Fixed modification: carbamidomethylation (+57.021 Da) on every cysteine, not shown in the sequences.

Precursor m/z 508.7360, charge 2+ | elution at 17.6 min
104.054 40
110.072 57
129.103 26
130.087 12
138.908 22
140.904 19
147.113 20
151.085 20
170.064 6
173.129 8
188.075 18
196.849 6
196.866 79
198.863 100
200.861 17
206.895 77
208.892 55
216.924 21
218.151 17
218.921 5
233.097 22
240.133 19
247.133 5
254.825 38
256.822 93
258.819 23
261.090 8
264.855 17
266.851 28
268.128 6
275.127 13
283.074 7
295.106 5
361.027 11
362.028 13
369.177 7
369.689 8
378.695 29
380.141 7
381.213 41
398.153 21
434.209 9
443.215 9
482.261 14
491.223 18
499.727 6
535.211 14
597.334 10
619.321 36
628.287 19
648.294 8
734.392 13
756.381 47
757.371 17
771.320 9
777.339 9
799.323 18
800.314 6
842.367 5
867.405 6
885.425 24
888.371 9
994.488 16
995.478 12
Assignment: MEHHLEAK + a sodium ion in place of a proton (+21.982 Da) (site open)
Match probability: 90%
Source protein: Malate synthase (MLS1, Q5APD2); Precursor neutral mass: 1015.457 Da
Marked peaks: 104.05 = imm(M), 110.07 = imm(H), 129.10 = y1-H2O, 130.09 = y1-NH3, 147.11 = y1, 218.15 = y2, 233.10 = a2, 261.09 = b2, 369.18 = y3, 369.69 = y6-H2O++, 378.70 = y6++, 380.14 = b3-H2O, 398.15 = b3, 434.21 = y7-H2O++, 443.22 = y7++, 482.26 = y4, 499.73 = parent-H2O++, 535.21 = b4, 619.32 = y5, 648.29 = b5, 756.38 = y6, 799.32 = b6, 885.43 = y7

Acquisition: Biological source: Candida albicans. Conditions of this sample: material: isolated mitochondria; extract: FASP trypsin digest. The sample was digested using trypsin. Acquisition: HCD on LTQ Orbitrap Elite.